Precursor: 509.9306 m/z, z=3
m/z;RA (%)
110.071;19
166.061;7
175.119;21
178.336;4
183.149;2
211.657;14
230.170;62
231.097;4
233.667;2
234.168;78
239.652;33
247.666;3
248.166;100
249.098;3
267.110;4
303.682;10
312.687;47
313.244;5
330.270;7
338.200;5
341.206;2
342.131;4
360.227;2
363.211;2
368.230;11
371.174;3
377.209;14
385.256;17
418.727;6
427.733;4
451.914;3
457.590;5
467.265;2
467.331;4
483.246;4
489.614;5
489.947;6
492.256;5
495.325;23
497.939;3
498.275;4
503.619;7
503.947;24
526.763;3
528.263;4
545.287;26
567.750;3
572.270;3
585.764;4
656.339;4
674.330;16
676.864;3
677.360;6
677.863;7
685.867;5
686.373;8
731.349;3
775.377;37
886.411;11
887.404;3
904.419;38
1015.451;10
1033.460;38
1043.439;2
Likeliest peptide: K(tmt)HEETEC(cam)PLR 0.75 or (tmt)-KHEETEC(cam)PLR 0.20
The site of the modification is ambiguous.
Protein match: TRAF-type zinc finger domain-containing protein 1 (TRAFD1, O14545)
Protein positions: 77-86
Protein's organism: Homo sapiens
Neutral mass: 1526.770 Da
Interpreted peaks under the best match:
mz,ion
110.07,imm H
175.12,y1
230.17,cleaved tag
231.10,internal-ET
239.65,b2-NH3++
248.17,b2++
249.10,internal-HE-H2O
267.11,internal-HE
303.68,b3-H2O++
312.69,b3++
330.27,a1
368.23,y3-NH3
371.17,internal-C(cam)PL
377.21,b4++
385.26,y3
418.73,b5-H2O++
427.73,b5++
467.33,a2
483.25,b6-H2O++
492.26,b6++
495.33,b2
528.26,y4-NH3
545.29,y4
572.27,b7++
585.76,y9++
674.33,y5
775.38,y6
886.41,y7-H2O
904.42,y7
1015.45,y8-H2O
1033.46,y8

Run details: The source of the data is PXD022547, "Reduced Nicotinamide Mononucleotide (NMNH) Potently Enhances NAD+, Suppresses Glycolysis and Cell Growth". The analysed material came from Homo sapiens. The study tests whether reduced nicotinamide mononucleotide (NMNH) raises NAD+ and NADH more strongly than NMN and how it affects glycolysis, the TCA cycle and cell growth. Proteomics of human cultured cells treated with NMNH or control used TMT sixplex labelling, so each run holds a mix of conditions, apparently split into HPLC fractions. Sample details: material: cultured cells. Cleavage enzyme: trypsin. Data were collected with HCD fragmentation on Orbitrap Fusion Lumos.